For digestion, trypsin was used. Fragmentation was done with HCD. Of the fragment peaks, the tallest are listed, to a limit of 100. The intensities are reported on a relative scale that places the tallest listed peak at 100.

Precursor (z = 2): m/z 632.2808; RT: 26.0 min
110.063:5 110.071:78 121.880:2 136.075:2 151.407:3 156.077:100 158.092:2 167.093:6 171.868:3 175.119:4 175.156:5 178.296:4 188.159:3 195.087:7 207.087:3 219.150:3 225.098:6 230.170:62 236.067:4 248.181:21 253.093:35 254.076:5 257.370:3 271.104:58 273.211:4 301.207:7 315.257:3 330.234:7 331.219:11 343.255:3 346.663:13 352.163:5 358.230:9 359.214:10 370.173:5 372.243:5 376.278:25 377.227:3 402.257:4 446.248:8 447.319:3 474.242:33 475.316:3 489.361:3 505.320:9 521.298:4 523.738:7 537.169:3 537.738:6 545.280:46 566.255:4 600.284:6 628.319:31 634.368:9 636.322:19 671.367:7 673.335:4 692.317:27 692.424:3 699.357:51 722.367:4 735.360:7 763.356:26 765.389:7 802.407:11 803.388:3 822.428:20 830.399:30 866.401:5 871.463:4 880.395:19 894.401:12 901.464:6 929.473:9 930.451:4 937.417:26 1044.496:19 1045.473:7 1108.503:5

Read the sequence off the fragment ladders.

The 2+ precursor ion, m/z 632.2808, has neutral mass 1262.547 Da.

y ladder from the C-terminus, baseline water + proton = 19.018:
y1 156.077: +137.059 = H
y2 271.104: +115.027 = D
y3 370.173: +99.069 = V
The gap from the last y ion to the whole peptide (MH+) is 893.38, which corresponds to a stretch of undetermined residues

Take a proton (1.007) as the start and read the b series from the N-terminus:
b1 359.214: +358.207 = E with the terminal +229.16
b2 474.242: +115.028 = D
b3 545.280: +71.038 = A
b4 692.317: +147.037 = M(+15.99)
b5 763.356: +71.039 = A
b6 894.401: +131.045 = M
b8 1108.503: +214.102 = maybe D + V; order not shown
From the end of the b ladder to the whole peptide (MH+, less water): 137.04 = H

Result: [+229.1629]-EDAM[+15.9949]AMVDH, 1262.547 Da (calculated).

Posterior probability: 99%
Fragment ions: 156.077 (y1), 271.104 (y2), 370.173 (y3), 359.214 (b1), 474.242 (b2), 545.280 (b3), 692.317 (b4), 763.356 (b5), 894.401 (b6), 1108.503 (b8), 253.093 (y2-H2O), 352.163 (y3-H2O), 628.319 (b4-CH4SO), 699.357 (b5-CH4SO), 830.399 (b6-CH4SO), 1044.496 (b8-CH4SO), 331.219 (a1), 446.248 (a2), 735.360 (a5), 866.401 (a6), 600.284 (precursor-CH4SO++), 110.071 (imm. H), 230.170 (tag ion)